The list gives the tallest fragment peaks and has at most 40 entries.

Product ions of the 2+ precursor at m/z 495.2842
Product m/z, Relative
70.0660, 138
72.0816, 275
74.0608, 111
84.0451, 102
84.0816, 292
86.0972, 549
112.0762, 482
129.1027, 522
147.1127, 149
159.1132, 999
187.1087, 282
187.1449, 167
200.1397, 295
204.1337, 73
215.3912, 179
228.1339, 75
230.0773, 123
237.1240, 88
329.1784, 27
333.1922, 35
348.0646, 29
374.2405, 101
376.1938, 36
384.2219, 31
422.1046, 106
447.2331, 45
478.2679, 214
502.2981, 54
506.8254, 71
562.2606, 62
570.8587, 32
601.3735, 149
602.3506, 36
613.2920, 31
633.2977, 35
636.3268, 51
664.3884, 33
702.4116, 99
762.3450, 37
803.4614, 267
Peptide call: SVTTVQGLGK
Confidence: 99%
Elemental formula: C42H76N12O15 | Calculated monoisotopic mass: 988.5553 Da | Mass error: -1.5 ppm | Share of listed intensity explained: 68% | Cleavages seen: 7 of 9 | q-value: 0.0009 | Source protein: Translation initiation factor SUI1, putative (PF3D7_1243600, Q8I4Z4) | Species: Plasmodium falciparum | Order not shown by the fragments: S1-V2, G7-L8
Assigned peaks: a2+ (159.1132) | Imm-L/I (86.0972) | y1-H2O+ (129.1027) | int. VQ-CO (200.1397) | Imm-K-NH3 (84.0816) | b2+ (187.1087) | Imm-V (72.0816) | y8+ (803.4614) | y1+ (147.1127) | y6+ (601.3735) | Imm-T (74.0608) | Imm-Q-NH3 (84.0451) | y4+ (374.2405) | y7+ (702.4116) | int. VQ (228.1339) | y2+ (204.1337) | y5+ (502.2981)

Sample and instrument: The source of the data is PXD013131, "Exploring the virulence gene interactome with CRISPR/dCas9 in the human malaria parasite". Species of origin: Plasmodium falciparum 3D7. Conditions of this sample: strain: 3D7. Cleavage enzyme: trypsin. Mass spectrometer: Q Exactive HF-X. Fragmentation method: HCD.